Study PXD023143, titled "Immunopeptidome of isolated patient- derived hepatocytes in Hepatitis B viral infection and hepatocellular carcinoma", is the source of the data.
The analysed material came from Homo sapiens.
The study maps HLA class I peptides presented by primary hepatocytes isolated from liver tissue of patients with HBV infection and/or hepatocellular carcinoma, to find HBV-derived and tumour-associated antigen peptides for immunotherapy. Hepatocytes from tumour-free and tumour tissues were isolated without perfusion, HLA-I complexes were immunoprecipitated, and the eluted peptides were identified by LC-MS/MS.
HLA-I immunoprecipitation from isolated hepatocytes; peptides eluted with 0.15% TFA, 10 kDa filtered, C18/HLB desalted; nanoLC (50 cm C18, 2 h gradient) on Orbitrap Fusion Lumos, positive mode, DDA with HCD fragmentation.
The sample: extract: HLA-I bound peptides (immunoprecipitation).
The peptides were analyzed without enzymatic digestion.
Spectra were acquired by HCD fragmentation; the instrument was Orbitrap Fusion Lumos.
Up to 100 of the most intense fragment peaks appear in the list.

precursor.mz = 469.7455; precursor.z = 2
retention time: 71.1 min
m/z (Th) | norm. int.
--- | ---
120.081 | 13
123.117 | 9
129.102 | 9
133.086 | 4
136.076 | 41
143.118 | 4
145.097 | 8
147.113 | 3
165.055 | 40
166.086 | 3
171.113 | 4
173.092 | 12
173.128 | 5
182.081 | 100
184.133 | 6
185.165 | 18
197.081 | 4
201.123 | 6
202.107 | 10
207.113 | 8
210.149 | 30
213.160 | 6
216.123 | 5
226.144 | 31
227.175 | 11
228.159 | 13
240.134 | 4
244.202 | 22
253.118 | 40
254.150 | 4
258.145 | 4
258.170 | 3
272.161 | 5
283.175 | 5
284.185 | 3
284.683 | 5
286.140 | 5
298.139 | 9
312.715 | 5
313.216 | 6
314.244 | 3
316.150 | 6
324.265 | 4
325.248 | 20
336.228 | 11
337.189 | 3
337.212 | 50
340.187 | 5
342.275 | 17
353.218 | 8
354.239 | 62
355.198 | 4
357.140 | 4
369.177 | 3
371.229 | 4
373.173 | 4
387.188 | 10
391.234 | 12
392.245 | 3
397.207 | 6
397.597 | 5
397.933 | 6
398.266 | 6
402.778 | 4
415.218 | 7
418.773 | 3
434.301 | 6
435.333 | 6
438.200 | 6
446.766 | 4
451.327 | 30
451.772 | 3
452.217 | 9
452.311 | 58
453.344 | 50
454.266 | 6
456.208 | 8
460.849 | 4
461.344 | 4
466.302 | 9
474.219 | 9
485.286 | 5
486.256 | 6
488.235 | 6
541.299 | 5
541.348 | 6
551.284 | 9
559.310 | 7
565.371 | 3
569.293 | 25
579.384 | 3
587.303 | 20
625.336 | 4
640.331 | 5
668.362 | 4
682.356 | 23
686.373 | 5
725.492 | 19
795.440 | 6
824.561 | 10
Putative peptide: TAVDSLVAY
Estimated probability: 99%
Molecular formula: C42H67N9O15
Monoisotopic mass: 937.4757 Da
Precursor mass error: +0.8 ppm
Explained intensity: 29%
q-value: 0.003
Protein match: Cytoskeleton-associated protein 4 (CKAP4, Q07065)
Taxon: Homo sapiens
Measured neutral mass: 937.476 Da
Stretches of unproven order: T1-A2
Assigned peaks: Y immonium at 136.08, a2 at 145.10, b2 at 173.09, y1 at 182.08, y2 at 253.12, b3-H2O at 254.15, b3 at 272.16, int AVD at 286.14, int DSL-H2O at 298.14, int DSL at 316.15, b4-H2O at 369.18, int SLVA at 371.23, int AVDS at 373.17, b4 at 387.19, int VDSL at 415.22, b5-H2O at 456.21, b5 at 474.22, a6 at 559.31, b6-H2O at 569.29, b6 at 587.30, b7-H2O at 668.36, b7 at 686.37